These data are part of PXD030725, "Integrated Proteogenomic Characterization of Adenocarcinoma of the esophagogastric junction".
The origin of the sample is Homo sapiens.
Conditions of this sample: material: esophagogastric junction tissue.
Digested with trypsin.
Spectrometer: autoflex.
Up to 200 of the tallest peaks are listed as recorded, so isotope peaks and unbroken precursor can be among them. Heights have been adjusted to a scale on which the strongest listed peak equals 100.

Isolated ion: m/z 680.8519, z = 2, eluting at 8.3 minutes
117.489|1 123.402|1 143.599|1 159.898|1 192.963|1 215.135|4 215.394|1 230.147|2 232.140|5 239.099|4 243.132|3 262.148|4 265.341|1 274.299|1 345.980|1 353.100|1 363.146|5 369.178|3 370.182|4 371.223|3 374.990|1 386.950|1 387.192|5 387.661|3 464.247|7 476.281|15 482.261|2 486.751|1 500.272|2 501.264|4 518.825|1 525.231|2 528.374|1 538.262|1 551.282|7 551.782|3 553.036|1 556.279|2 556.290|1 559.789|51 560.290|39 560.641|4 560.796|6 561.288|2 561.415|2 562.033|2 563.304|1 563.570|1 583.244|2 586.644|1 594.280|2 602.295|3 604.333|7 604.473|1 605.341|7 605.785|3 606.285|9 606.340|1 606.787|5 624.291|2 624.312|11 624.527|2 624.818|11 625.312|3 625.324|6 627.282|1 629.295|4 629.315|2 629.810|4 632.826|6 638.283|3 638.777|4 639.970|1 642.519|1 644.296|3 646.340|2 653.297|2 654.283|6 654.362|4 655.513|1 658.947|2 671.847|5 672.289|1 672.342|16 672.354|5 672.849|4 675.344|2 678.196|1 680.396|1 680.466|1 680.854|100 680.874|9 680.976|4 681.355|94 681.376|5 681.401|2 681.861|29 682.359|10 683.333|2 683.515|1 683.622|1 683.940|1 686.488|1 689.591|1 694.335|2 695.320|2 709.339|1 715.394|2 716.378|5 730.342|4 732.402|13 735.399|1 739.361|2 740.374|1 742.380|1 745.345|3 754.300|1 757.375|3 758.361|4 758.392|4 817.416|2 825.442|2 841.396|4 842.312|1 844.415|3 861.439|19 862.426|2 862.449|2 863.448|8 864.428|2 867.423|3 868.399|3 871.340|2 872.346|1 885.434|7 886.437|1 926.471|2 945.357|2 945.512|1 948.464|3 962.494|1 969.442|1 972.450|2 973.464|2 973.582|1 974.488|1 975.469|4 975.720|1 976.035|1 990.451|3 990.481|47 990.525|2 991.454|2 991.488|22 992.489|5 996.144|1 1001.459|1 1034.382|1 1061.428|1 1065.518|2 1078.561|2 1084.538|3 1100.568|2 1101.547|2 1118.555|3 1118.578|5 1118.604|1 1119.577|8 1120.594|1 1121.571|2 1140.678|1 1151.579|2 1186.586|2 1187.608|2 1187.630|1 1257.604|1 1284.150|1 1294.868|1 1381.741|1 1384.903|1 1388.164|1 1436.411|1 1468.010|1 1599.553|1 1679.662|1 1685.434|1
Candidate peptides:
1) LEKEEQQTLSR: 0.99
Modifications: none; Formula: C56H97N17O22; Calculated mass: 1359.6994 Da; Cleavages seen: 9 of 10; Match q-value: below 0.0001; Source protein: E3 ubiquitin-protein ligase TRIM38 (TRIM38, O00635); Protein positions: 201-211; Protein's organism: Homo sapiens; Order not fixed by the main ion series: T8-L9
Identified fragments: 215.14 (a2) | 243.13 (b2) | 262.15 (y2) | 370.18 (b6-H2O++) | 371.22 (b3) | 476.28 (y4) | 482.26 (b4-H2O) | 500.27 (b4) | 551.28 (y9-NH3++) | 551.78 (y9-NH3++ isotope) | 559.79 (y9++) | 560.29 (y9++ isotope) | 560.80 (y9++ 2nd isotope) | 604.33 (y5) | 624.31 (y10++) | 624.82 (y10++ isotope) | 625.32 (y10++ 2nd isotope) | 629.32 (b5) | 671.85 (p-H2O++) | 672.34 (p-NH3++) | 672.35 (p-H2O++ isotope) | 672.85 (p-NH3++ isotope) | 680.85 (p++) | 681.36 (p++ isotope) | 681.86 (p++ 2nd isotope) | 682.36 (p++ 3rd isotope) | 732.40 (y6) | 739.36 (b6-H2O) | 757.38 (b6) | 844.42 (y7-NH3) | 861.44 (y7) | 862.45 (y7 isotope) | 867.42 (b7-H2O) | 868.40 (b7-NH3) | 885.43 (b7) | 886.44 (b7 isotope) | 969.44 (b8-NH3) | 990.48 (y8) | 991.49 (y8 isotope) | 992.49 (y8 2nd isotope) | 1100.57 (y9-H2O) | 1101.55 (y9-NH3) | 1118.58 (y9) | 1186.59 (b10)